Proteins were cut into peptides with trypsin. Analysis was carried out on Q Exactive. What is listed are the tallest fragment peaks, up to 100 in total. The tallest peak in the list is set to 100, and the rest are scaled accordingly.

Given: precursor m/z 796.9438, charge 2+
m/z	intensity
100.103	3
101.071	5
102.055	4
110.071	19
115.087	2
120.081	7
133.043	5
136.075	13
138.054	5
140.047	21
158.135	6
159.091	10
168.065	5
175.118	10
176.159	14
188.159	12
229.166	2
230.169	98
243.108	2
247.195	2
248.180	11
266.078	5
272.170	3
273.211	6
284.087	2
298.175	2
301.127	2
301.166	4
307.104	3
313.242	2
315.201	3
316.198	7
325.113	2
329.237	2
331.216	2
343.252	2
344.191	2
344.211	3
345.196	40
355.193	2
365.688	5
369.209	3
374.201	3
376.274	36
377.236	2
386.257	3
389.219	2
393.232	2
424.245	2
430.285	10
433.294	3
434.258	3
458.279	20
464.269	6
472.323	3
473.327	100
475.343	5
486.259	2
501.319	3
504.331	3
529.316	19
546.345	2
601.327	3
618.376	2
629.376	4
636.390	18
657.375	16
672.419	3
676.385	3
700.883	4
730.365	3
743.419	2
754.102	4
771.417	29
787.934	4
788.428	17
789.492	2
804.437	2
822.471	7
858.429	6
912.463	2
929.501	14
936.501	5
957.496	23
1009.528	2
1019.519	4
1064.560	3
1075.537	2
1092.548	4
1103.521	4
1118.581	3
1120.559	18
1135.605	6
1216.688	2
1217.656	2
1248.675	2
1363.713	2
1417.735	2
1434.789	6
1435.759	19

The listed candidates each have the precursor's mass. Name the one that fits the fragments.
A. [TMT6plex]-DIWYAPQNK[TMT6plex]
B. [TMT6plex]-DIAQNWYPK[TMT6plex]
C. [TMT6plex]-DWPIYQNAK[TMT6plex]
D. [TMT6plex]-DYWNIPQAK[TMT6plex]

Candidate B. Series b and y, matched ions: 6 for A, 13 for B, 3 for C and 4 for D.

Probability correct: 99%
Fragment ions:
101.071 immonium Q
136.075 immonium Y
159.091 immonium W
230.169 whole tag
243.108 int(QN)
301.127 int(NW)
345.196 b1+
376.274 y1+
430.285 a2+
458.279 b2+
473.327 y2+
501.319 a3+
529.316 b3+
618.376 y3-H2O+
629.376 a4+
636.390 y3+
657.375 b4+
743.419 a5+
771.417 b5+
787.934 precursor-H2O++
788.428 precursor-NH3++
822.471 y4+
929.501 a6+
957.496 b6+
1064.560 y6+
1118.581 y7-NH3+
1120.559 b7+
1135.605 y7+